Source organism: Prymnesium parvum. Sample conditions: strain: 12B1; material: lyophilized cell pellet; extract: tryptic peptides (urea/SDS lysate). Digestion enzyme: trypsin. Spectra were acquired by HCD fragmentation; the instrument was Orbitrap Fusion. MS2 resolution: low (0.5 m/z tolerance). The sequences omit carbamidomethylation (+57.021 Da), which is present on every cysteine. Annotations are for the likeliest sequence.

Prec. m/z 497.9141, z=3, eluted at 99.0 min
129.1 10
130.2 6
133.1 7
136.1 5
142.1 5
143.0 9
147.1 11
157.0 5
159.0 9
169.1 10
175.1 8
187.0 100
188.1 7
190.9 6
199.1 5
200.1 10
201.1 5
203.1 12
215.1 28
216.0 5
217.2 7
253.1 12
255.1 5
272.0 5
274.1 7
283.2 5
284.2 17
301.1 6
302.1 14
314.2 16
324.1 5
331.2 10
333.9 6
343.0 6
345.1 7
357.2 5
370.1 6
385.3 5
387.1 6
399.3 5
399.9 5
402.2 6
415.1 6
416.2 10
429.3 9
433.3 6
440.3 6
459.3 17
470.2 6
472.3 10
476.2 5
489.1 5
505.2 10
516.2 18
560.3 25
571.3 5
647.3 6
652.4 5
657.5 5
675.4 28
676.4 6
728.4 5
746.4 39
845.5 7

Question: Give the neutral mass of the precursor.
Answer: Neutral mass: 1490.720 Da; formula: (m/z − 1.00728) × 3.

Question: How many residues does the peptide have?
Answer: The peptide has 15 residues.

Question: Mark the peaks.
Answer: 147.1 -> y1 +K, 331.2 -> y3 +AL, 402.2 -> y4 +A, 459.3 -> y5 +G, 560.3 -> y6 +T, 675.4 -> y7 +D, 845.5 -> y9 +VA, 215.1 -> b2 +DV, 314.2 -> b3 +V, 429.3 -> b4 +D, 516.2 -> b5 +S, 647.3 -> b6 +M, 129.1 -> y1-H2O, 385.3 -> y4-NH3, 187.0 -> a2, 746.4 -> y8 or b7, 676.4 -> y7 M+1

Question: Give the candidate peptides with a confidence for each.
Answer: DVVDSMVADTGAALK
Estimated confidence: very strong

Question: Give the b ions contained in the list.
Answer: b2, b3, b4, b5 and b6.

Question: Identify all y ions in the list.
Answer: y1, y3, y4, y5, y6, y7 and y9.